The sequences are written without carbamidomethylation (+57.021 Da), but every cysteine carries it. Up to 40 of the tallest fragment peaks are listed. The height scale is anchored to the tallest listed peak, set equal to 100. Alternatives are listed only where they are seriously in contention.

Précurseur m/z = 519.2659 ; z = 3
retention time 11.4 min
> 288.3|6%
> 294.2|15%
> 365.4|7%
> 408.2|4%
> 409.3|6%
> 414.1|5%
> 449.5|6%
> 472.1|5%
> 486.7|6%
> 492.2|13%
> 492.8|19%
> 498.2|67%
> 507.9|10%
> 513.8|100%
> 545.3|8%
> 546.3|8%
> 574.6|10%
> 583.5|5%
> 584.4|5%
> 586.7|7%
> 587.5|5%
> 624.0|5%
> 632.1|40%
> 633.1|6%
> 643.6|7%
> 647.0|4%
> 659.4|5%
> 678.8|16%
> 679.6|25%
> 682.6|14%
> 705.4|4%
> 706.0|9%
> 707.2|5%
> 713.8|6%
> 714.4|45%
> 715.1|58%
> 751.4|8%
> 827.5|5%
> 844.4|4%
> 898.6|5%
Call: KAALEAQNALHN(+0.98)M(+15.99)K
ID confidence: leaning
Also possible: KAALEAQN(+0.98)ALHNM(+15.99)K, doubtful
Species: Homo sapiens; Neutral mass: 1554.776 Da
Annotation for the leading candidate:
294.2 → y_2
409.3 → y_3
659.4 → y_5
844.4 → y_7
643.6 → y_11++
678.8 → y_12++
714.4 → y_13++
449.5 → b_9++
574.6 → b_11++
632.1 → b_12++

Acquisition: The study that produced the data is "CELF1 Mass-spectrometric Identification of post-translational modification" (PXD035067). Organism(s): Homo sapiens. Conditions of this sample: strain: MCF-10A; material: cells, GFP-CELF1 immunoprecipitate gel band; genotype: overexpression of GFP-tagged wild-type CELF1; extract: trypsin digest. The peptides come from proteins digested with trypsin. Tandem mass spectra were obtained on Orbitrap Fusion Lumos by means of CID fragmentation. Low-resolution MS/MS; allow 0.5 m/z on fragment masses.